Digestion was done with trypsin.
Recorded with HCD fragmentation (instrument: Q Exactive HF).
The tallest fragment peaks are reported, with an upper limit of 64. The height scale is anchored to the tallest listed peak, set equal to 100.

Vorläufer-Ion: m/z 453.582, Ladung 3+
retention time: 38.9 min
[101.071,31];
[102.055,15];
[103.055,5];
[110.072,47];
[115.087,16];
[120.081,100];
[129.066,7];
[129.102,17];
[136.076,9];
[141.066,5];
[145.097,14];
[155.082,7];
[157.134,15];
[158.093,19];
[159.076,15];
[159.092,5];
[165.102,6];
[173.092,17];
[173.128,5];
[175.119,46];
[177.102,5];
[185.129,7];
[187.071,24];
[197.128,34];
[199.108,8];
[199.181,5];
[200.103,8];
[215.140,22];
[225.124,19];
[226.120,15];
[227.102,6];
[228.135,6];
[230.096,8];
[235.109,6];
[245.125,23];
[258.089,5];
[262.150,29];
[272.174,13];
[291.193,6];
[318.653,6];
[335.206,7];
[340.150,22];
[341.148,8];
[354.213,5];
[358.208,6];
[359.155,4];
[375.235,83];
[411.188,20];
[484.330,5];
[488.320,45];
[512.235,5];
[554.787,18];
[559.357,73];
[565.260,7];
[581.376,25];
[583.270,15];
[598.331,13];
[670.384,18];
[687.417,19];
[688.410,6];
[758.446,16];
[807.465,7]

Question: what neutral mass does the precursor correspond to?
1357.724 Da, where the mass equals 3 times (m/z − 1.00728).

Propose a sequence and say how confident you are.
ELDAATAQAIISR [secure]

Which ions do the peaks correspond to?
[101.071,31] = Q immonium;
[102.055,15] = a1;
[103.055,5] = ?;
[110.072,47] = ?;
[115.087,16] = ?;
[120.081,100] = ?;
[129.066,7] = ?;
[129.102,17] = ?;
[136.076,9] = ?;
[141.066,5] = ?;
[145.097,14] = int(AT-CO);
[155.082,7] = int(AT-H2O);
[157.134,15] = int(AI-CO);
[158.093,19] = y1-NH3;
[159.076,15] = int(DA-CO);
[159.092,5] = ?;
[165.102,6] = ?;
[173.092,17] = int(AT);
[173.128,5] = ?;
[175.119,46] = y1;
[177.102,5] = ?;
[185.129,7] = int(AI);
[187.071,24] = int(DA);
[197.128,34] = ?;
[199.108,8] = ?;
[199.181,5] = ?;
[200.103,8] = int(AQ);
[215.140,22] = a2;
[225.124,19] = b2-H2O;
[226.120,15] = ?;
[227.102,6] = ?;
[228.135,6] = ?;
[230.096,8] = ?;
[235.109,6] = ?;
[245.125,23] = y2-NH3;
[258.089,5] = ?;
[262.150,29] = y2;
[272.174,13] = ?;
[291.193,6] = ?;
[318.653,6] = ?;
[335.206,7] = y6-H2O++;
[340.150,22] = b3-H2O;
[341.148,8] = ?;
[354.213,5] = ?;
[358.208,6] = y3-NH3;
[359.155,4] = int(DAAT);
[375.235,83] = y3;
[411.188,20] = b4-H2O;
[484.330,5] = ?;
[488.320,45] = y4;
[512.235,5] = ?;
[554.787,18] = ?;
[559.357,73] = y5;
[565.260,7] = ?;
[581.376,25] = ?;
[583.270,15] = b6-H2O;
[598.331,13] = ?;
[670.384,18] = y6-NH3;
[687.417,19] = y6;
[688.410,6] = ?;
[758.446,16] = y7;
[807.465,7] = ?

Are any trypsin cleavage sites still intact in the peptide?
The peptide contains none.

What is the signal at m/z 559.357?
At m/z 559.357 the ion is y5, which denotes the last 5 residues (AIISR), charge 1+.

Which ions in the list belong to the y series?
y1, y2, y3, y4, y5, y6 and y7.